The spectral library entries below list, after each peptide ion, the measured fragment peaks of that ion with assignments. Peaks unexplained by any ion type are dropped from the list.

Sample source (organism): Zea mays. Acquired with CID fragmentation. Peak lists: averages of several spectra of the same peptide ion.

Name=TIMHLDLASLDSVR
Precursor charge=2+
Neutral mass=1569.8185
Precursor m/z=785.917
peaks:
215.135 | 6 <b2>
361.211 | 11 <y3>
455.236 | 17 <a4>
476.242 | 17 <y4>
483.230 | 55 <b4>
568.322 | 14 <a5>
596.316 | 54 <b5>
597.328 | 10 <b5 M+1>
613.321 | 97 <y11++>
676.353 | 30 <y6>
678.842 | 100 <y12++>
711.342 | 22 <b6>
747.390 | 49 <y7>
776.909 | 16 <prec-H2O++>
777.404 | 18 <prec-NH3++>
824.425 | 11 <b7>
860.470 | 27 <y8>
895.464 | 14 <b8>
975.501 | 80 <y9>
1088.579 | 50 <y10>
1225.635 | 19 <y11>
Assignment confidence: high, 99%

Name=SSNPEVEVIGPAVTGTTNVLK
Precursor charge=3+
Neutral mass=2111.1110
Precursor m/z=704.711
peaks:
515.201 | 13 <b5>
550.812 | 27 <y11++>
554.275 | 19 <internal-PEVEV>
579.322 | 14 <y12++>
614.269 | 24 <b6>
675.397 | 13 <y6>
725.297 | 10 <b7-H2O>
732.415 | 68 <y7>
743.311 | 32 <b7>
824.369 | 18 <b8-H2O>
825.361 | 13 <b8-H2O M+1>
833.462 | 100 <y8>
842.377 | 47 <b8>
932.528 | 35 <y9>
955.464 | 16 <b9>
1003.567 | 20 <y10>
1012.480 | 16 <b10>
1100.623 | 17 <y11>
1157.638 | 22 <y12>
Assignment confidence: high, 99%